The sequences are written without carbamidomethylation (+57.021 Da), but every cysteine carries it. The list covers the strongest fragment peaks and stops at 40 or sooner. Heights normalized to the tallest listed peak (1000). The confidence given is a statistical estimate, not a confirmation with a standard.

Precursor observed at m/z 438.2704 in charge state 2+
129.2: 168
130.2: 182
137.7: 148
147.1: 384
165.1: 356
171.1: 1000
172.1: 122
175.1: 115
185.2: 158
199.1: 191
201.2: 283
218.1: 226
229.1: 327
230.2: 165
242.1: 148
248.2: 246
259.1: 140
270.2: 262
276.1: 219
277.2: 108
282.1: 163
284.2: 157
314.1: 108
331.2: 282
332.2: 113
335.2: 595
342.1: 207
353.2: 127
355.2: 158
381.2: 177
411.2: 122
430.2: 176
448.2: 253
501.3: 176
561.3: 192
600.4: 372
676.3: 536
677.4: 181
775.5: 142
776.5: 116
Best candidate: FQVAVIAK
Match confidence: 0.99
Also possible: -
Modified residues: none
Chemical formula: C42H70N10O10
Theoretical neutral mass: 874.5276 Da
Mass error: -1.6 ppm
Bond coverage: 6 of 7
Protein: Thymidylate synthase complementing protein ThyX (Tery_2080, Q113K3)
Order taken from the database: F1-Q2
Assigned peaks: {"147.1": "y1", "218.1": "y2", "248.2": "a2", "259.1": "b2-NH3", "276.1": "b2", "314.1": "y3-NH3", "331.2": "y3", "430.2": "y4", "501.3": "y5", "600.4": "y6"}

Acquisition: Organism of origin: Trichodesmium erythraeum IMS101. Recorded for this sample: strain: IMS101. The digest was prepared with trypsin. Instrument for these spectra: Orbitrap Fusion. Fragment masses are of low resolution, good to about 0.5 m/z.